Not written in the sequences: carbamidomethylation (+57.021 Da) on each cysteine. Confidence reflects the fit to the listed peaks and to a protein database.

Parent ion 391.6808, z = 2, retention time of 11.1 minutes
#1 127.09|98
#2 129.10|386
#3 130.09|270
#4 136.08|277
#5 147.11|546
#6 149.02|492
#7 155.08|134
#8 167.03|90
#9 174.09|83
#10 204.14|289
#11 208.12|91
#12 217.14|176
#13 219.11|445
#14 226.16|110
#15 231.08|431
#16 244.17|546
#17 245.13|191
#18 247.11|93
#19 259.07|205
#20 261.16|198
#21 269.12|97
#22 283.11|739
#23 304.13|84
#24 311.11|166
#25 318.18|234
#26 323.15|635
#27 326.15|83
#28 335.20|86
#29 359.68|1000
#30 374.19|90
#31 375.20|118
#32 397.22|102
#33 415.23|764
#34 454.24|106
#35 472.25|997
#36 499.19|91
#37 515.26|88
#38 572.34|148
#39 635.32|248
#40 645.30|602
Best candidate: M(ox)YGPGGGK
ID confidence: confident, 99%
Modified residues: oxidation on M1 | Chemical formula: C33H51N9O11S | Calculated monoisotopic mass: 781.3429 Da | Precursor error: +5.3 ppm | Cleavages seen: 7 of 7 | Protein: Pancreatic adenocarcinoma up-regulated factor (ZG16B, Q96DA0) | Position in protein: 19-26 | Protein's organism: Homo sapiens
Fragment matches: GP-CO internal 127.09 | y1-H2O 129.10 | y1-NH3 130.09 | Y immonium 136.08 | y1 147.11 | GP internal 155.08 | y2 204.14 | y5^2+ 208.12 | b2-CH4SO 247.11 | y3 261.16 | GPGG internal 269.12 | a2 283.11 | b3-CH4SO 304.13 | b2 311.11 | y4 318.18 | p-CH4SO^2+ 359.68 | y5 415.23 | y6 472.25 | y7 635.32

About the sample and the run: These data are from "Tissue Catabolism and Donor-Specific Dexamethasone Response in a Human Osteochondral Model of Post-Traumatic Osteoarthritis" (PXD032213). The specimen is from Homo sapiens. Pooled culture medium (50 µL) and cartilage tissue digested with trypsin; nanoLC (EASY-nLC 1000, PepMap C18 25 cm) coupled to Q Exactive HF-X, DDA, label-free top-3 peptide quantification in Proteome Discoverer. Experimental condition: material: explant culture medium; clinical group: normal (Collins grade 0-1); treatment: mechanical injury + TNF-alpha/IL-6/sIL-6R; dose: 60% strain impact; 25 ng/mL TNF-alpha + 50 ng/mL IL-6 + 250 ng/mL sIL-6R; time: pooled medium days 3-21; medium: low-glucose phenol red-free DMEM. Digestion: trypsin. Which instrument and fragmentation? Q Exactive HF-X and HCD.